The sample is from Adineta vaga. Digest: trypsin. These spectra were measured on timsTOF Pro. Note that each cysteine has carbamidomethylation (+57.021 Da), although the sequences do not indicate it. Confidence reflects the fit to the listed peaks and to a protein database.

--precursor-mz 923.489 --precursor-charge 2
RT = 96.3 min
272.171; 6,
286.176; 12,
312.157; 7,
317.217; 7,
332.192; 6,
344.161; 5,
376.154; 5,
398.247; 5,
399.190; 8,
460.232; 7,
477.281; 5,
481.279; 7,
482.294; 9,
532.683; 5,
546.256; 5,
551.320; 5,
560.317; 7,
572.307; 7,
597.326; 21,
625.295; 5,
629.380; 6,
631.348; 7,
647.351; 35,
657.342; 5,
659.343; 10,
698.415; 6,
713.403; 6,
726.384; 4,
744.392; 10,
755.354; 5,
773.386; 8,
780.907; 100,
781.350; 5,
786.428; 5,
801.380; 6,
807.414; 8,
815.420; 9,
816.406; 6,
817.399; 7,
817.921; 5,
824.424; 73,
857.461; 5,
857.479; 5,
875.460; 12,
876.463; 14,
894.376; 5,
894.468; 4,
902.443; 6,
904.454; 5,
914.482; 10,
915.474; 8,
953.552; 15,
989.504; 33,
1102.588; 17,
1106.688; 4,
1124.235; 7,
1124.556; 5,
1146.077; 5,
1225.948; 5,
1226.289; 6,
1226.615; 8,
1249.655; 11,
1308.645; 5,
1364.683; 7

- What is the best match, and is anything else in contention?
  {"VVSPVDFLNDISWGGIK": 0.99}

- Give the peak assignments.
    317.22 y3
  560.32 y5
  647.35 y6
  875.46 y8
  989.50 y9
  1102.59 y10
  1249.66 y11
  1364.68 y12
  780.91 y14²⁺
  824.42 y15²⁺
  286.18 b3
  482.29 b5
  597.33 b6
  744.39 b7
  857.48 b8
  815.42 y15-H2O²⁺
  726.38 b7-H2O
  914.48 precursor-H2O²⁺
  312.16 int(PVD)
  399.19 int(SPVD)
  572.31 int(PVDFL)

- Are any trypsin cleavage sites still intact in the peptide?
  It has none.

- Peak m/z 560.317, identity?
  m/z 560.317 is assigned as y5, that is, the last 5 residues (WGGIK), charge 1+.

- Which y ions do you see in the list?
  y3, y5, y6, y8, y9, y10, y11, y12, y14 and y15.